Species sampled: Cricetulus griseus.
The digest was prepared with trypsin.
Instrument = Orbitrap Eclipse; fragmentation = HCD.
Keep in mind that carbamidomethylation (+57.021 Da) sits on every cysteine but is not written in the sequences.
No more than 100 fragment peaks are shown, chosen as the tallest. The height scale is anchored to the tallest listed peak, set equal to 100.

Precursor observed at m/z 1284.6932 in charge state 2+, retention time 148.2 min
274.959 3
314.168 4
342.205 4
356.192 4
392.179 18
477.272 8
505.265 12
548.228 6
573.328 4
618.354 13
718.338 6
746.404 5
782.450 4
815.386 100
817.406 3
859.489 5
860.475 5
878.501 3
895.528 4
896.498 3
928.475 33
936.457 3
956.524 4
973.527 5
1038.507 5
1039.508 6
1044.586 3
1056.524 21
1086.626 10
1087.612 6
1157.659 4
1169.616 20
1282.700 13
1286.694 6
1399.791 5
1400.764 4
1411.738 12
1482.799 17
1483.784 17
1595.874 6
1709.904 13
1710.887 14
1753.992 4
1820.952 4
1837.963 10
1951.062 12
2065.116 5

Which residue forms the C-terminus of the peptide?
R (arginine).

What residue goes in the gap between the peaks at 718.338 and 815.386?
The gap comes to 97.048. The residue that fits is proline (P), residue mass 97.053.

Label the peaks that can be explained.
internal LAE (314.168), internal DII (342.205), internal LQN (356.192), b3 (392.179), a4 (477.272), b4 (505.265), y4 (548.228), b5 (618.354), y6 (718.338), y7 (815.386), b7 (859.489), y8 (928.475), b8-NH3 (956.524), b8 (973.527), y9-H2O (1038.507), y9-NH3 (1039.508), y9 (1056.524), b9 (1086.626), b10 (1157.659), y10 (1169.616), y11 (1282.700), b11 (1286.694), b12 (1399.791), y12 (1411.738), y13 (1482.799), y14 (1595.874), y15 (1709.904), b15 (1753.992), y16-NH3 (1820.952), y16 (1837.963), y17 (1951.062)

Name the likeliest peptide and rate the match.
LYDIILQNLAELLQLPGLEEDR (99%)